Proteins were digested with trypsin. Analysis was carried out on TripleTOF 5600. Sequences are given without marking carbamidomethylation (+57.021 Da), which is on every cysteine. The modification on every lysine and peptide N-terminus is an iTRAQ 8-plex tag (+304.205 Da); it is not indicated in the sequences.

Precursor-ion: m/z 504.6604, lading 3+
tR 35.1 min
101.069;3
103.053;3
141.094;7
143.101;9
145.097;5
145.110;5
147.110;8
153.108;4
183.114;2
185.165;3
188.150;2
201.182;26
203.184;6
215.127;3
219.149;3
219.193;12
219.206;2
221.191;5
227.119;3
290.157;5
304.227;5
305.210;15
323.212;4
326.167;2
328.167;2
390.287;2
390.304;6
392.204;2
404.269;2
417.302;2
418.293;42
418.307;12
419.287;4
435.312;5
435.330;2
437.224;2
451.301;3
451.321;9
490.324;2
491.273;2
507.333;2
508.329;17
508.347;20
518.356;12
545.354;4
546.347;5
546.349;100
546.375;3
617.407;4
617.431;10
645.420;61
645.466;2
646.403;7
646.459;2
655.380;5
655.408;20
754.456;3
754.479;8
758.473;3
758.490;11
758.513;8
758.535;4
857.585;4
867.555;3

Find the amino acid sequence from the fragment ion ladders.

In neutral form, the 3+ precursor at m/z 504.6604 has a mass of 1510.959 Da.

From the C-terminus, the y series, with water plus one proton (19.018) as its origin:
y1 451.321: +432.303 = K(+304.21)
y2 508.347: +57.026 = G
y3 655.408: +147.061 = F
y4 754.479: +99.071 = V
y5 867.555: +113.076 = L/I
Taking the last y ion from MH+ leaves 644.41 = a gap that this step does not resolve

The b ions, taken from the N-terminus, build up from a proton (1.007):
b1 418.293: +417.286 = L/I with the terminal +304.21
b2 546.349: +128.056 = Q
b3 645.420: +99.071 = V
b4 758.513: +113.093 = L/I
b5 857.585: +99.072 = V
How far from the last b ion to MH+ minus water? 636.37 = a gap that this step does not resolve

The matching peptide is LQVIVFGK; 1510.970 Da is its calculated mass. The ladders do not distinguish L from I.

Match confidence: near certain
Fragment annotation:
cleaved tag: 305.210
a1: 390.304
b1: 418.293
y1: 451.321
y2: 508.347
a2: 518.356
b2: 546.349
a3: 617.431
b3: 645.420
y3: 655.408
y4: 754.479
b4: 758.513
b5: 857.585
y5: 867.555